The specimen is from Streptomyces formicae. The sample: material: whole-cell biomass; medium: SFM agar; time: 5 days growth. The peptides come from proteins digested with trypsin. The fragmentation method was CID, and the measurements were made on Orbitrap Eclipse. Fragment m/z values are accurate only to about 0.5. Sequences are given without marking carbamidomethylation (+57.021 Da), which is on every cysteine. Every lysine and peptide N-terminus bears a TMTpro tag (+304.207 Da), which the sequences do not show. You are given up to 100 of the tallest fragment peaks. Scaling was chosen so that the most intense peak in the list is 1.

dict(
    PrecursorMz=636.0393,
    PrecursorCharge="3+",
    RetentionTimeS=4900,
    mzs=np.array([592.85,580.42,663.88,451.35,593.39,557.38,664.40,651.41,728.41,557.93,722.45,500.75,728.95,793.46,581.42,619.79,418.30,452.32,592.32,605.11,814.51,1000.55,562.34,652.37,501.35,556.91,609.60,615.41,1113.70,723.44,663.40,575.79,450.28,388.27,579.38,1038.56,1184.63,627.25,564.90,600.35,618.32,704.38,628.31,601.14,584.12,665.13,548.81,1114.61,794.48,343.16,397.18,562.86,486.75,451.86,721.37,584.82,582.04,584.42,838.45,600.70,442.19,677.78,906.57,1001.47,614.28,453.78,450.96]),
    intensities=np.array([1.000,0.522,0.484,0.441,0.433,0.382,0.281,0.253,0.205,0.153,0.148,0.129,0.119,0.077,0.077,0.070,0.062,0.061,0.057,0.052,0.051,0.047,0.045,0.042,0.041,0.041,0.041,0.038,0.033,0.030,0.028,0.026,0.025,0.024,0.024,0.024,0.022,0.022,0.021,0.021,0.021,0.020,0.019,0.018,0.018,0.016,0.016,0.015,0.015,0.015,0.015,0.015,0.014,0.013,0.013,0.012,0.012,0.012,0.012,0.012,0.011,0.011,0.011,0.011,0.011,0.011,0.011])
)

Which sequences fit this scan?
1. LPNGQWLAAAEK [99%]

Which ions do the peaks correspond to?
m/z 418.30: b1
m/z 451.35: y1
m/z 500.75: b6²⁺
m/z 557.38: b7²⁺
m/z 562.34: y2-H2O
m/z 580.42: y2
m/z 581.42: y2 13C
m/z 592.85: b8²⁺
m/z 651.41: y3
m/z 652.37: y3 13C
m/z 663.88: b10²⁺
m/z 704.38: y4-H2O
m/z 722.45: y4
m/z 723.44: y4 13C
m/z 728.41: b11²⁺
m/z 793.46: y5
m/z 794.48: y5 13C
m/z 814.51: b5
m/z 906.57: y6
m/z 1000.55: b6
m/z 1001.47: b6 13C
m/z 1113.70: b7
m/z 1114.61: b7 13C
m/z 1184.63: b8

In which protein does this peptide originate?
Glutathione hydrolase proenzyme (KY5_6696, A0A291QJS0), residues 558 to 569.

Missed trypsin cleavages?
Count: 0.

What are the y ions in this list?
y1, y2, y3, y4, y5 and y6.

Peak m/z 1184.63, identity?
What appears at m/z 1184.63 is b8, namely the first 8 residues (LPNGQWLA), charge 1+.